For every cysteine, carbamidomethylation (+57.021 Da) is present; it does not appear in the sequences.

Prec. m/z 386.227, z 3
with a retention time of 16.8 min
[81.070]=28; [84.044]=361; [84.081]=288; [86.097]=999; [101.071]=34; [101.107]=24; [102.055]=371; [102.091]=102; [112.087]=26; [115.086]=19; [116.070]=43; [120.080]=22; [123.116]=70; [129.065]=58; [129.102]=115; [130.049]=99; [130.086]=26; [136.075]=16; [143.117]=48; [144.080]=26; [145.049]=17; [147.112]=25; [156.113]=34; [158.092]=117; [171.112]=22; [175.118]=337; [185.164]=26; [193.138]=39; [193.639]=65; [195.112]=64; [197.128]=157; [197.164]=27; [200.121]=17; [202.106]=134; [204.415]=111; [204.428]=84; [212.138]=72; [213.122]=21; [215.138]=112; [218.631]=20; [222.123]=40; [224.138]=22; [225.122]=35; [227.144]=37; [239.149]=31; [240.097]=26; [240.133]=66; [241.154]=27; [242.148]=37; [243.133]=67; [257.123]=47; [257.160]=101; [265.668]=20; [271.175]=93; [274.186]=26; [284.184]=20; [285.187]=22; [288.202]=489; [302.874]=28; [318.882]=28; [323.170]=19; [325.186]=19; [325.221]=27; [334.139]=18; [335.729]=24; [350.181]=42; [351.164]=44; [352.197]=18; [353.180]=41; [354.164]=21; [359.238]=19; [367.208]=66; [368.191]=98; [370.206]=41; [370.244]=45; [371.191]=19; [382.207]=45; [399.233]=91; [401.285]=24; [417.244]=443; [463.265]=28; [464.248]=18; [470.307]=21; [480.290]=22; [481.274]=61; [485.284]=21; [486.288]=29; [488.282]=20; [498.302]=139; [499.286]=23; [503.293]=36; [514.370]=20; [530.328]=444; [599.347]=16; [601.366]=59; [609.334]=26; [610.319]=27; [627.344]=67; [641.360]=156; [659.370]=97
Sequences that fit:
- KQQLEIELR, probability 99%
Modifications: none; Elemental formula: C50H89N15O16; Protein: Desmoplakin (Dsp, E9Q557); Position in protein: 1456-1464; Protein's organism: Mus musculus; Precursor neutral mass: 1155.659 Da
Fragment matches:
84.044  immonium E-H2O
84.081  immonium K-NH3
86.097  immonium L/I
101.071  immonium Q
101.107  a1
102.055  immonium E
112.087  immonium R-NH3
120.080  b2-H2O++
158.092  y1-NH3
175.118  y1
200.121  y3-H2O++
215.138  int(LE-CO)
225.122  int(LE-H2O)
239.149  b2-H2O
240.133  b2-NH3
242.148  int(QL)
243.133  int(LE)
257.123  int(QQ)
257.160  b2
265.668  y4++
271.175  y2-NH3
288.202  y2
353.180  int(QLE-H2O)
367.208  b3-H2O
368.191  b3-NH3
370.206  int(QQL)
371.191  int(QLE)
399.233  y3-H2O
417.244  y3
470.307  a4
480.290  b4-H2O
481.274  b4-NH3
498.302  b4
530.328  y4
599.347  a5
609.334  b5-H2O
610.319  b5-NH3
627.344  b5
641.360  y5-H2O
659.370  y5

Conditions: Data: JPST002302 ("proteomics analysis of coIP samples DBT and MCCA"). The sample under study is from Mus musculus. Sample details: genotype: wild type; treatment: anti-DBT antibody pull-down. Proteolysis: trypsin. The instrument in this experiment was Q Exactive; ions were fragmented by HCD.